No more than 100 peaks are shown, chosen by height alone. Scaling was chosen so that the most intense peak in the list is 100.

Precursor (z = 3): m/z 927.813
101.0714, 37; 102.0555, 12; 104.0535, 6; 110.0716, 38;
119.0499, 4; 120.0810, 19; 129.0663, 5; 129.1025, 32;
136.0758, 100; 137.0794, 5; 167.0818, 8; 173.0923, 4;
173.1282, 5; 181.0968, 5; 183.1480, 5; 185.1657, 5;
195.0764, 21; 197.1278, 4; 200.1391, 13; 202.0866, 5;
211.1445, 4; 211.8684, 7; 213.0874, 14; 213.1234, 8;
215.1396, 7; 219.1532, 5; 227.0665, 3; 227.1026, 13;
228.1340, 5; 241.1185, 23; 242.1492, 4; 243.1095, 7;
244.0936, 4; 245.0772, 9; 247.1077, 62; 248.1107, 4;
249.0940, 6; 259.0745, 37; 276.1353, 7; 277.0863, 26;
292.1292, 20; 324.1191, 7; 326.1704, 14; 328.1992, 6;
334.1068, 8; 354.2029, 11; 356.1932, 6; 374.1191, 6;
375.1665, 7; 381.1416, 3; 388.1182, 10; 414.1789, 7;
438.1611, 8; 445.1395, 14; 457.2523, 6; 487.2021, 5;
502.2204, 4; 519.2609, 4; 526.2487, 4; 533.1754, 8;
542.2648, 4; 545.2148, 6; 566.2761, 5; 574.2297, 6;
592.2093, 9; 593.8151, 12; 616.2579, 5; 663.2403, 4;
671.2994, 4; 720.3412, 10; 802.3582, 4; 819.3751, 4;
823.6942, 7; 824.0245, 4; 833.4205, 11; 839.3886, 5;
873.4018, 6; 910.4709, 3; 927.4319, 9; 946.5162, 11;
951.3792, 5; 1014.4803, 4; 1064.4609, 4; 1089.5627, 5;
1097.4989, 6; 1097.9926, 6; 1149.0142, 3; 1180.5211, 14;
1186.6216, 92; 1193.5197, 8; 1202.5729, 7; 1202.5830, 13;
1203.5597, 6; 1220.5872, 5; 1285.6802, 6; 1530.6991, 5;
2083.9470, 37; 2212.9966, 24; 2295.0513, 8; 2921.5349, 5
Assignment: AGNLYTQAASATAYLVPE[+14.0157]ILSIEEDK
Match confidence: tentative, 40%
Neutral mass: 2780.417 Da
Fragment annotation:
* 101.0714 = a2+
* 102.0555 = imm. E
* 129.0663 = b2+
* 129.1025 = y1-H2O+
* 136.0758 = imm. Y
* 137.0794 = imm. Y iso1
* 243.1095 = b3+
* 328.1992 = a4+
* 354.2029 = int PE[+14.0157]I
* 356.1932 = b4+
* 374.1191 = int EED
* 487.2021 = int IEED
* 502.2204 = b5-NH3+
* 519.2609 = b5+
* 593.8151 = y10++
* 720.3412 = y6+
* 802.3582 = b8-NH3+
* 833.4205 = y7+
* 873.4018 = b9-NH3+
* 946.5162 = y8+
* 1089.5627 = y9+
* 1186.6216 = y10+
* 1202.5830 = b13-H2O+
* 1203.5597 = b13-NH3+
* 1220.5872 = b13+
* 1285.6802 = y11+

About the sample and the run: The sample was prepared from Bacillus subtilis subsp. subtilis str. 168. Protease for the digest: trypsin. Spectra were acquired on Q Exactive.